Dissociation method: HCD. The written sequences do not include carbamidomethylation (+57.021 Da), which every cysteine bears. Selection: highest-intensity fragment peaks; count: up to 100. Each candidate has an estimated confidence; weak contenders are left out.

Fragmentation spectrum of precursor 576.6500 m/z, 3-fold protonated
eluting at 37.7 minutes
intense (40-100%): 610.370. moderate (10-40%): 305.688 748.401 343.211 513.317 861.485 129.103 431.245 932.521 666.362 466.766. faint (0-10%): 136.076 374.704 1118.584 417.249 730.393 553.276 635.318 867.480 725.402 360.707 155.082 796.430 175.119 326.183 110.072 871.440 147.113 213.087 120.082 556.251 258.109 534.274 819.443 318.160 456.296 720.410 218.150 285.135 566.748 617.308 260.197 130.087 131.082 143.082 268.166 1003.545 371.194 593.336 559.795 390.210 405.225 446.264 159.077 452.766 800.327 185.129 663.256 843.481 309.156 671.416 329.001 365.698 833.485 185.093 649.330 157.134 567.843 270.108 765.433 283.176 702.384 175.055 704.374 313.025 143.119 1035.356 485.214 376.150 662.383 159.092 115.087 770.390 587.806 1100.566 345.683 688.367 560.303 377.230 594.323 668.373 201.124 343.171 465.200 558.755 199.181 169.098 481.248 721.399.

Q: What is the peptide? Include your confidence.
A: PGLHETLLAADPGLPAR
Probability correct: 0.90

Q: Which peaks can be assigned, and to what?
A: 175.119 (y1); 343.211 (y3); 456.296 (y4); 513.317 (y5); 610.370 (y6); 305.688 (y6++); 725.402 (y7); 796.430 (y8); 867.480 (y9); 155.082 (b2); 268.166 (b3); 405.225 (b4); 534.274 (b5); 635.318 (b6); 318.160 (b6++); 748.401 (b7); 374.704 (b7++); 861.485 (b8); 431.245 (b8++); 932.521 (b9); 466.766 (b9++); 1118.584 (b11); 559.795 (b11++); 326.183 (y3-NH3); 593.336 (y6-NH3); 390.210 (y8-NH3++); 617.308 (b6-H2O); 309.156 (b6-H2O++); 730.393 (b7-H2O); 365.698 (b7-H2O++); 843.481 (b8-H2O); 1100.566 (b11-H2O); 377.230 (a4); 720.410 (a7); 833.485 (a8); 115.087 (internal AA-CO); 143.082 (internal AA); 157.134 (internal LA-CO); 169.098 (internal PA); 185.093 (internal DP-CO); 185.129 (internal LA); 213.087 (internal DP); 258.109 (internal AAD); 270.108 (internal DPG); 371.194 (internal LAAD); 110.072 (Imm-H)

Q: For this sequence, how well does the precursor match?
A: m/z calculated: 576.6528. Resulting error: -4.9 ppm.

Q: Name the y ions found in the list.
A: y1, y3, y4, y5, y6, y7, y8 and y9.